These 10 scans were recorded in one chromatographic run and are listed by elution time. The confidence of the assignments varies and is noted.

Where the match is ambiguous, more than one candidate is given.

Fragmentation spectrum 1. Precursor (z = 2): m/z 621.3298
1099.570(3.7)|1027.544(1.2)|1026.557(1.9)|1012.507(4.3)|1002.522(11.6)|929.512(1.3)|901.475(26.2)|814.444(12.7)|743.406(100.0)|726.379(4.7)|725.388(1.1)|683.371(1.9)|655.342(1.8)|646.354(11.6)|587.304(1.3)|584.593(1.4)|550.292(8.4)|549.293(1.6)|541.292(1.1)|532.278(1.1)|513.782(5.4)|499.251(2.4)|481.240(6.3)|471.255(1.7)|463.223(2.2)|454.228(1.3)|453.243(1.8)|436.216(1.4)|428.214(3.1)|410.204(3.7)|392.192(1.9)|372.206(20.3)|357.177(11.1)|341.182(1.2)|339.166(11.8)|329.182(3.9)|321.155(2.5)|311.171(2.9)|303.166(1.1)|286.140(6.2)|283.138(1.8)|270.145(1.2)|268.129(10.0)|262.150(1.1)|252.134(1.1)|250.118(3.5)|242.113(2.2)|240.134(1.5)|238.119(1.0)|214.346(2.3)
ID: AAPTSAPPSK[Lactyl]SR 75%
Explained peaks:
- y2, 262.150
- y5, 646.354
- y6, 743.406
- y6²⁺, 372.206
- y7, 814.444
- y8, 901.475
- y9, 1002.522
- y10, 1099.570
- y10²⁺, 550.292
- b3, 240.134
- b4, 341.182
- b5, 428.214
- b6, 499.251
- y4-NH3, 532.278
- y6-H2O, 725.388
- y6-NH3, 726.379
- b5-H2O, 410.204
- b6-H2O, 481.240
- a6, 471.255
- int. APT-H2O, 252.134
- int. PTS-H2O, 268.129
- int. APT, 270.145
- int. PTS, 286.140
- int. APTS, 357.177
- int. PTSAP, 454.228

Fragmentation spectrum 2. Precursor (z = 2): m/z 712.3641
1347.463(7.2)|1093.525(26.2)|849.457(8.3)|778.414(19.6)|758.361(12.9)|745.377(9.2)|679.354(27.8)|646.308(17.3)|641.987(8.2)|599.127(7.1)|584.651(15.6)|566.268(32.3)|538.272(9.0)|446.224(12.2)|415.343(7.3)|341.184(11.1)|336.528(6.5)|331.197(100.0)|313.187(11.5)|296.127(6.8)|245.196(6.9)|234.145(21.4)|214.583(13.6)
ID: K[Lactyl]NNHIVAEDPSK 75%
Explained peaks:
- y2, 234.145
- y3, 331.197
- y4, 446.224
- y6, 646.308
- y7, 745.377
- b4, 566.268
- b5, 679.354
- b6, 778.414
- b7, 849.457
- b9, 1093.525
- y3-H2O, 313.187
- a4, 538.272

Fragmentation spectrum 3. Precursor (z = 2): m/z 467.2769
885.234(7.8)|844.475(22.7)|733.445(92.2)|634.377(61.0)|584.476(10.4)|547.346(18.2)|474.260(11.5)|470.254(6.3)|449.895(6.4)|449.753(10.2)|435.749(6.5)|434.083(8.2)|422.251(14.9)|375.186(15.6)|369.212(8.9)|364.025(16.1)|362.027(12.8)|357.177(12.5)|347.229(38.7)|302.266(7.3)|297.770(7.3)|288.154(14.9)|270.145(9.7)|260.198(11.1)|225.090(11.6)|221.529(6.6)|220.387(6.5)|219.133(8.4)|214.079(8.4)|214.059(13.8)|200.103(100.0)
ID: AQVSK[Lactyl]SLK with an M+1 precursor 90%
Theoretical neutral mass: 931.5338 Da
Cleavages seen: 5 of 7
Explained peaks:
- y2, 260.198
- y3, 347.229
- y4, 547.346
- y5, 634.377
- y6, 733.445
- b2, 200.103
- y7-NH3, 844.475
- y7-H2O²⁺, 422.251
- int. SK[Lactyl]-H2O, 270.145
- int. SK[Lactyl], 288.154
- int. SK[Lactyl]S-H2O, 357.177
- int. SK[Lactyl]S, 375.186
- int. VSK[Lactyl]S, 474.260

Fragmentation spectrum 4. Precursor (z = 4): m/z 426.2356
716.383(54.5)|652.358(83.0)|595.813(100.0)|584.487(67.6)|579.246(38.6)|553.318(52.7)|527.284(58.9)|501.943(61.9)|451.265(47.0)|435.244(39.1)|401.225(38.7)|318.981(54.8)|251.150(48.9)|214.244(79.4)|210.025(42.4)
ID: TPTVIHK[Lactyl]HYQIHR 90%
Theoretical neutral mass: 1700.9111 Da
Precursor error: +1.3 ppm
Cleavages seen: 6 of 12
Explained peaks:
- y4, 553.318
- y5, 716.383
- y7²⁺, 527.284
- y8²⁺, 595.813
- y9²⁺, 652.358
- y9³⁺, 435.244
- y11³⁺, 501.943
- int. IH, 251.150
- int. IHK[Lactyl], 451.265

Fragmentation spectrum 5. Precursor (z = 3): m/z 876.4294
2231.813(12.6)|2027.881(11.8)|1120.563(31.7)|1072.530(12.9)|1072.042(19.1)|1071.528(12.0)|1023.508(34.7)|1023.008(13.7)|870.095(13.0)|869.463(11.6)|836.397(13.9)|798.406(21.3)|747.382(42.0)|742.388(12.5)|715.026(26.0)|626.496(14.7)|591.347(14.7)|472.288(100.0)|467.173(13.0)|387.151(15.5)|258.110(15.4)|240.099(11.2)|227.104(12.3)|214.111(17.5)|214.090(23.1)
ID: QEEPPPGPQRPDQSAAAAGPGDPK[Lactyl]R with an M+2 precursor 35%
Explained peaks:
- y3, 472.288
- y7, 798.406
- y8, 869.463
- y20²⁺, 1023.008
- y21²⁺, 1071.528
- b2, 258.110
- b3, 387.151
- b2-H2O, 240.099
- b4-NH3, 467.173
- p-NH3³⁺, 870.095
- int. EP, 227.104
- y20²⁺ iso1, 1023.508

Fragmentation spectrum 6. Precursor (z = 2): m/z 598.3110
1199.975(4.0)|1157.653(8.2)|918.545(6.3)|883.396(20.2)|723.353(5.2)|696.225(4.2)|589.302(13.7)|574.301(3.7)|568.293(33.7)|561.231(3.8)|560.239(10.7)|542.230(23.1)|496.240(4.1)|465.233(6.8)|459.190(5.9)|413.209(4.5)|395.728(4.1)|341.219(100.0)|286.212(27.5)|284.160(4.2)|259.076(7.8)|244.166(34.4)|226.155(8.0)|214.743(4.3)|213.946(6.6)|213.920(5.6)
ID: EM[Oxidation]K[Lactyl]TYIPPK with an M+1 precursor 40%
Explained peaks:
- y2, 244.166
- y3, 341.219
- y7, 918.545
- y2-H2O, 226.155
- b2-H2O, 259.076
- b3-H2O, 459.190
- b4-H2O, 560.239
- b4-NH3, 561.231
- p-NH3²⁺, 589.302
- int. K[Lactyl]TY, 465.233

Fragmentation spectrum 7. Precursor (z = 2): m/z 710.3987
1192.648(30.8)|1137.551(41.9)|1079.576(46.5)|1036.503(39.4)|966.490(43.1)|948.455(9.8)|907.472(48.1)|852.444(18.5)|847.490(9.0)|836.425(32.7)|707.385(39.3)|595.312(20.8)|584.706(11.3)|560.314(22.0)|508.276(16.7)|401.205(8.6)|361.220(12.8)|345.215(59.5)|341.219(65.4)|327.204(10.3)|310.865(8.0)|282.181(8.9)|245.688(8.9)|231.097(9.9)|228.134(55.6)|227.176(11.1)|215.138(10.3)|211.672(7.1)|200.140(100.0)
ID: NLLLNGK[Lactyl]SYPTK 75%
Explained peaks:
- y3, 345.215
- y4, 508.276
- y5, 595.312
- y7, 852.444
- y8, 966.490
- y9, 1079.576
- y10, 1192.648
- b2, 228.134
- b3, 341.219
- y3-H2O, 327.204
- a2, 200.140
- int. LL, 227.176

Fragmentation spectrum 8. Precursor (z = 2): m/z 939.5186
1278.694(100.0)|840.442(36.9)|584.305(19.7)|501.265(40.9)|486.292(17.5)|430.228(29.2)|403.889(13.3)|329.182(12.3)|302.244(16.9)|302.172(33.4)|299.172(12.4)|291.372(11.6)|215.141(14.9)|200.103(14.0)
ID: TK[Lactyl]QAVPIVEPQEPEIK 40%
Explained peaks:
- y4, 486.292
- y7, 840.442
- y11, 1278.694
- b2, 302.172
- b3, 430.228
- b4, 501.265
- int. QA, 200.103
- int. QAV, 299.172
- int. K[Lactyl]Q, 329.182

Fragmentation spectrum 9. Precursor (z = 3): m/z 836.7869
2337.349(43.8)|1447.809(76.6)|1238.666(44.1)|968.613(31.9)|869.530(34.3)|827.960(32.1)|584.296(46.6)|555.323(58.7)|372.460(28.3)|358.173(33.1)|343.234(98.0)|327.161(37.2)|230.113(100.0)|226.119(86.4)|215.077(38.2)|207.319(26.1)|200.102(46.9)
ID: TQQAAQANITLQEQIEAIHK[Lactyl]AK with an M+2 precursor 40%
Explained peaks:
- y4, 555.323
- y10, 1238.666
- b2, 230.113
- b3, 358.173

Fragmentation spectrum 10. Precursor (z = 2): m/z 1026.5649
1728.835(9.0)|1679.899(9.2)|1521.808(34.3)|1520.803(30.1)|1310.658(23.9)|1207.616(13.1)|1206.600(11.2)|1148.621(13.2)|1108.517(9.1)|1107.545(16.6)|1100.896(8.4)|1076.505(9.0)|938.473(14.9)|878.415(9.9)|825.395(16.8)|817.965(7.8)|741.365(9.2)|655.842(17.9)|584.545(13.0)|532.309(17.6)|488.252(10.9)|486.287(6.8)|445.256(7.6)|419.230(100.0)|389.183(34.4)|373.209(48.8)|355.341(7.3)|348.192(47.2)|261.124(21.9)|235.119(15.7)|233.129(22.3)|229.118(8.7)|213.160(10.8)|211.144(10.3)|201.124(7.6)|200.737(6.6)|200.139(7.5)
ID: FK[Lactyl]ALPLPHFDTINLPEK 40%
Explained peaks:
- y3, 373.209
- y4, 486.287
- y11, 1310.658
- y11²⁺, 655.842
- y13, 1520.803
- b2, 348.192
- b3, 419.230
- b4, 532.309
- b14, 1679.899
- int. LP, 211.144
- int. PH, 235.119
- int. PLPH, 445.256
- y13 iso1, 1521.808

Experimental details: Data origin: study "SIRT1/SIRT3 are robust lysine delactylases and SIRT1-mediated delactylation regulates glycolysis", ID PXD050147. In terms of species, the sample is from Homo sapiens. Sample details: strain: HepG2; material: cells; health: hepatoblastoma; genotype: SIRT1 knockout; extract: lysine lactylation peptide enrichment (pan anti-Kla). The digestion used trypsin. MS instrument: Q Exactive HF | fragmentation: HCD.